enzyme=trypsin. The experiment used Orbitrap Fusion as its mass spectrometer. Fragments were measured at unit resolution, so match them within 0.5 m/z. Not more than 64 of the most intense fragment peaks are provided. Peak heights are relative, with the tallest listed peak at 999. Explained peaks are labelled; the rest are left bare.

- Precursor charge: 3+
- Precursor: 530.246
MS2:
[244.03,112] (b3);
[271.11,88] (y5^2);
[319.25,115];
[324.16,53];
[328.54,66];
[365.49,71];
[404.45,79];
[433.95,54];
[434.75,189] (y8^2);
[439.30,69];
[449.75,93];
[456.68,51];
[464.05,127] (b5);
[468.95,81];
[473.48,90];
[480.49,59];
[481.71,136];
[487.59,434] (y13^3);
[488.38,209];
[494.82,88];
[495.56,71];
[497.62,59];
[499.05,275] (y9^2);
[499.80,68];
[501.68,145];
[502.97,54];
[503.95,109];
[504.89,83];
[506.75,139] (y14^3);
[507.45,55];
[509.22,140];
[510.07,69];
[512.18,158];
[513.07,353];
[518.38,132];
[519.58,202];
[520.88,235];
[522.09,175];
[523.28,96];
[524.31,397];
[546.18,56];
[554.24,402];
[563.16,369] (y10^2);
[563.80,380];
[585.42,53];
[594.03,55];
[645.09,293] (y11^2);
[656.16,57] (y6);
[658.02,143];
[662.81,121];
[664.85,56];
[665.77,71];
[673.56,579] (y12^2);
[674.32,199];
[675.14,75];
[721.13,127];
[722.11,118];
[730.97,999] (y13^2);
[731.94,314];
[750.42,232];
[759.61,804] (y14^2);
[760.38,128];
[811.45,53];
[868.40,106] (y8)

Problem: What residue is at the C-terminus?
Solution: Lysine, i.e. K.

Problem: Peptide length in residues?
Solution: Peptide length = 15 residues.

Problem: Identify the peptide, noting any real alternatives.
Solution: AGDGYEKPDDGTHVK
Assignment confidence: near certain

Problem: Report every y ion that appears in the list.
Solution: y5, y6, y8, y9, y10, y11, y12, y13 and y14.

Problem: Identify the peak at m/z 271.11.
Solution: What appears at m/z 271.11 is y5^2, namely the last 5 residues (GTHVK), charge 2+.

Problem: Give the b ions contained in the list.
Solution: b3 and b5.